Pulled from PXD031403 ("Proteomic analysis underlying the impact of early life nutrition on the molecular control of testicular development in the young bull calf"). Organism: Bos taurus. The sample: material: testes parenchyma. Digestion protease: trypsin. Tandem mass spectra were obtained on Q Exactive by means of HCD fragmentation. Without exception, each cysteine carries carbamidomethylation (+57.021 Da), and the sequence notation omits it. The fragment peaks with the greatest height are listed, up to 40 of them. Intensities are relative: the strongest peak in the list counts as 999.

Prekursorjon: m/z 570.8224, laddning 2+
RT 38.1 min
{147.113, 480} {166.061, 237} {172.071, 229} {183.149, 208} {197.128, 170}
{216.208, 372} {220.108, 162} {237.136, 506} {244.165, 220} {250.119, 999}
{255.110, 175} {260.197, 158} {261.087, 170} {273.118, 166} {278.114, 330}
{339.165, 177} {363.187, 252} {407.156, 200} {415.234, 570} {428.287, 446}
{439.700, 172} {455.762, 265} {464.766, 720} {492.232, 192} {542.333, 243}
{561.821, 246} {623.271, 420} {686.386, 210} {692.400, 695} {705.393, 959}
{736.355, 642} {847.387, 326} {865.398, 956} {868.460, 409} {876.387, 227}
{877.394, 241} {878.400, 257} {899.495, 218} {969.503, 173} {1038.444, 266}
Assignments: 147.113 = y1; 686.386 = y6; 899.495 = y8; 339.165 = b3-NH3; 561.821 = p-H2O²⁺
Best hit: QLNVNPQISK (prob. 0.90)
Modified residues: none
Molecular formula: C49H85N15O16
Theoretical neutral mass: 1139.6299 Da
Cleavages seen: 3 of 9
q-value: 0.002
Protein match: tRNA (guanine(37)-N(1))-methyltransferase (TRMT5, Q3MHN8)
Location: 159-168
Species: Bos taurus
Another precursor seems to contribute: NYELMESEK, 2+, precursor 571.76. Ions: 278.114 = b2; 363.187 = y3; 407.156 = b3; 492.232 = y4; 623.271 = y5; 736.355 = y6; 865.398 = y7